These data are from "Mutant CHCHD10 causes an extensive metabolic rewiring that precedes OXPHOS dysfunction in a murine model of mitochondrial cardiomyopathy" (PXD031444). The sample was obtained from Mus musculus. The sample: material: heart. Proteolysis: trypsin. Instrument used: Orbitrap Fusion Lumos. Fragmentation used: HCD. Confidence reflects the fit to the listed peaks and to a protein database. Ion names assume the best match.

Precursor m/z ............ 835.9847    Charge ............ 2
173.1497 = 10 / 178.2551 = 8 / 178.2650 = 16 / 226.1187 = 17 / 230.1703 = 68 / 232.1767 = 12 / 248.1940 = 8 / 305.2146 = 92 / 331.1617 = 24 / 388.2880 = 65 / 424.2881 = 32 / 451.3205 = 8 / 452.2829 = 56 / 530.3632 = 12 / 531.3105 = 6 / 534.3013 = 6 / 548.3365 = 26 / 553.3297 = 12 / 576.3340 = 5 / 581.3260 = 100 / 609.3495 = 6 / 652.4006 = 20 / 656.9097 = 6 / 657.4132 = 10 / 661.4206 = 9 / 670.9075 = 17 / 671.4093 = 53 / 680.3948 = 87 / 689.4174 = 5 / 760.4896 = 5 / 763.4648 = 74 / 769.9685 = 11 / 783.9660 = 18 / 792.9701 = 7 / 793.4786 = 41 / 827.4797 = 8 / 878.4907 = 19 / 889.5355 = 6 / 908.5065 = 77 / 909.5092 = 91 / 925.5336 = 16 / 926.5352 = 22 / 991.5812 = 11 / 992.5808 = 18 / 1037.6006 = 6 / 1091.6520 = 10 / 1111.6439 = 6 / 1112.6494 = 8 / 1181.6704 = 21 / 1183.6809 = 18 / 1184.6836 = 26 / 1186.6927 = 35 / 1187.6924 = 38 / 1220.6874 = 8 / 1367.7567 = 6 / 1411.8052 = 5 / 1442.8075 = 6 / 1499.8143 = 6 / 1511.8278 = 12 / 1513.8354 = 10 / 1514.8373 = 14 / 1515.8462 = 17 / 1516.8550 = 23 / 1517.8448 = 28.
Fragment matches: y3+ +PQS (331.1617); y4+ +K[TMTpro] (763.4648); y5+ +D (878.4907); y6+ +I (991.5812); b1+ +[TMTpro]-F (452.2829); b2+ +E (581.3260); b3+ +V (680.3948); b4+ +I (793.4786); b5+ +D (908.5065); b6++ +K[TMTpro] (670.9075); a1+ (424.2881); a2+ (553.3297); a3+ (652.4006); parent-NH3++ (827.4797); internal IDK[TMTpro] (661.4206); internal VIDK[TMTpro] (760.4896); tag ion (305.2146)
Peptide candidates:
#1 [TMTpro]-FEVIDK[TMTpro]PQS - confident
Mods: a TMTpro tag on the N-terminus and a TMTpro tag on K6
Molecular formula: C64[13C]14H125N13[15N]4O22
Monoisotopic mass: 1669.9536 Da
Precursor error: +0.7 ppm
Intensity explained: 45%
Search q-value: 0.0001